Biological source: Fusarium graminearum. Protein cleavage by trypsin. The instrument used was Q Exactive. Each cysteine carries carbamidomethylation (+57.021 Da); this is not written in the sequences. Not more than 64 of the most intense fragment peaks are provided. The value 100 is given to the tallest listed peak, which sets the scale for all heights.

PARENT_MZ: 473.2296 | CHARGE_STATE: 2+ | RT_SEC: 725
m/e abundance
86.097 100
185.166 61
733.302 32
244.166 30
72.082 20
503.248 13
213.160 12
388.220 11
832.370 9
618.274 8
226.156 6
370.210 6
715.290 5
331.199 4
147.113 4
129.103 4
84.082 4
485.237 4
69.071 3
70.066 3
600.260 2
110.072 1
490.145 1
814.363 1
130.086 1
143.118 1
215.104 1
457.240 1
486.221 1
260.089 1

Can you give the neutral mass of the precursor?
944.445 Da, found by subtracting 1.00728 from the m/z and multiplying the difference by 2.

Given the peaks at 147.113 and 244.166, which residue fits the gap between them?
The gap comes to 97.053. The residue that fits is proline (P), residue mass 97.053.

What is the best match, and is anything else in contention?
IVDDN[+0.9840]GSPK [99%]

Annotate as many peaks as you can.
imm P (70.066), imm V (72.082), imm K-NH3 (84.082), imm L/I (86.097), y1-H2O (129.103), y1-NH3 (130.086), y1 (147.113), a2 (185.166), b2 (213.160), VD internal (215.104), y2-H2O (226.156), y2 (244.166), N[+0.9840]GS internal (260.089), y3 (331.199), y4-H2O (370.210), y4 (388.220), y5-H2O (485.237), y5-NH3 (486.221), y5 (503.248), y6-H2O (600.260), y6 (618.274), y7-H2O (715.290), y7 (733.302), y8-H2O (814.363), y8 (832.370)

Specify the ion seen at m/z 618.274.
m/z 618.274 = y6; the last 6 residues (DNGSPK), charge 1+.

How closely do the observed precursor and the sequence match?
The calculated m/z is 473.2298, so the error is -0.5 ppm.